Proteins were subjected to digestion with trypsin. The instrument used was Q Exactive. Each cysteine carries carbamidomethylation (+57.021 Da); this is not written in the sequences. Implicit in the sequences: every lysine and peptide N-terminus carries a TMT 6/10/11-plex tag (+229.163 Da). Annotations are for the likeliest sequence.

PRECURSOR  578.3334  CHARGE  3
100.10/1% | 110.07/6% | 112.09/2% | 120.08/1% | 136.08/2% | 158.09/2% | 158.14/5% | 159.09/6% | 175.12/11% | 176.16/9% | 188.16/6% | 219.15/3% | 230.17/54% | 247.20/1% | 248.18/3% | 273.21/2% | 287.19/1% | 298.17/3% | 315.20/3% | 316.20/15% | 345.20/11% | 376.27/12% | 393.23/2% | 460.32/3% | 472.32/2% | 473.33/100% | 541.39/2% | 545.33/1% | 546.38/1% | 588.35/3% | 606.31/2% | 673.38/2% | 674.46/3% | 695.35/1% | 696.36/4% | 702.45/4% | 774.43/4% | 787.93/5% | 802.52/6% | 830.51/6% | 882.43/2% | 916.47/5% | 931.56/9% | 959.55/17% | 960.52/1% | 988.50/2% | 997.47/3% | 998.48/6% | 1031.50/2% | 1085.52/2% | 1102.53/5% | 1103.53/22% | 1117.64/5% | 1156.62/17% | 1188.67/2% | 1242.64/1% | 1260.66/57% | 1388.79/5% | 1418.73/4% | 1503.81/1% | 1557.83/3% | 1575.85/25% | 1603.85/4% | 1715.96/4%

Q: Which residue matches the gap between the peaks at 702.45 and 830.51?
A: Delta = 128.06; match: glutamine (Q) (residue mass 128.06).

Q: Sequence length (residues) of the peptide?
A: 8 amino acid residues.

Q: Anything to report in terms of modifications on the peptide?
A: No, none to report.

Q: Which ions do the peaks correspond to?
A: 376.27 y1 +K; 473.33 y2 +P; 588.35 y3 +D; 774.43 y4 +W; 1388.79 y7 +KQE; 345.20 b1 +D; 702.45 b2 +K; 830.51 b3 +Q; 959.55 b4 +E; 1260.66 b6 +WD; 1242.64 b6-18; 674.46 a2; 802.52 a3; 931.56 a4; 159.09 immonium W; 230.17 intact tag

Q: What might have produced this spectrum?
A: DKQEWDPK (confident, 99%)

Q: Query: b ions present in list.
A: b1, b2, b3, b4 and b6.

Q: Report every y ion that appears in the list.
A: y1, y2, y3, y4 and y7.

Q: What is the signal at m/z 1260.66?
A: The peak at m/z 1260.66 is the ion b6, which here means the first 6 residues (DKQEWD), charge 1+.